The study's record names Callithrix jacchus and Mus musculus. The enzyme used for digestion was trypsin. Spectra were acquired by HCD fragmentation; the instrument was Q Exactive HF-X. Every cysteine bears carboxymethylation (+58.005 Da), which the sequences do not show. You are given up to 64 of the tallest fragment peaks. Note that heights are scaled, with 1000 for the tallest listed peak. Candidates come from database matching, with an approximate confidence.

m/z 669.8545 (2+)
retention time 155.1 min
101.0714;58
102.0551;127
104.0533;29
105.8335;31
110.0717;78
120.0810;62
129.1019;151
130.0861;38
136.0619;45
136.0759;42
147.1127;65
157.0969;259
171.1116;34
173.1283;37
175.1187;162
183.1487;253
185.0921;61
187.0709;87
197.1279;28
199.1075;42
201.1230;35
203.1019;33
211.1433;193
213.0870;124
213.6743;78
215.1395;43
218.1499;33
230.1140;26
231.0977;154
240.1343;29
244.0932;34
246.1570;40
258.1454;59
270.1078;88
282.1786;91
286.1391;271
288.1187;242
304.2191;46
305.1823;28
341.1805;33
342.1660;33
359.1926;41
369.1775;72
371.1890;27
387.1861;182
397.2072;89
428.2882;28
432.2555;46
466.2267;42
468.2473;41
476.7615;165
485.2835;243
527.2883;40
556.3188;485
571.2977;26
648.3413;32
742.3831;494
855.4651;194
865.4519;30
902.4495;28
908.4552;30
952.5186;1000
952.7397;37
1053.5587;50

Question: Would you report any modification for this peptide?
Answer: No, there is none to report.

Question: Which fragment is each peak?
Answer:
m/z 952.52: y10
m/z 742.38: y8
m/z 556.32: y6
m/z 286.14: b3
m/z 157.10: b2
m/z 183.15: internal PL-CO
m/z 485.28: y5
m/z 288.12: internal GET
m/z 855.47: y9
m/z 211.14: internal PL
m/z 387.19: b4
m/z 476.76: y10++
m/z 175.12: y1
m/z 231.10: internal ET
m/z 129.10: a2
m/z 102.06: immonium E
m/z 213.09: internal ET-H2O
m/z 282.18: internal PLA
m/z 397.21: internal PLAD
m/z 270.11: internal GET-H2O
m/z 187.07: internal GE
m/z 369.18: b4-H2O
m/z 258.15: a3
m/z 1053.56: y11
m/z 199.11: internal TP
m/z 466.23: b5-H2O
m/z 468.25: internal PLADA
m/z 359.19: a4
m/z 527.29: y11++
m/z 246.16: y2
m/z 171.11: internal TP-CO
m/z 203.10: internal ET-CO
m/z 240.13: internal APA
m/z 371.19: internal LADA

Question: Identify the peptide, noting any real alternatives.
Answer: VGETPLADAPAAAR (prob. 99%)

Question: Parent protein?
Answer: Solute carrier family 12 member 2 (SLC12A2, A0A8I3WUF6, Callithrix jacchus), residues 18 to 31.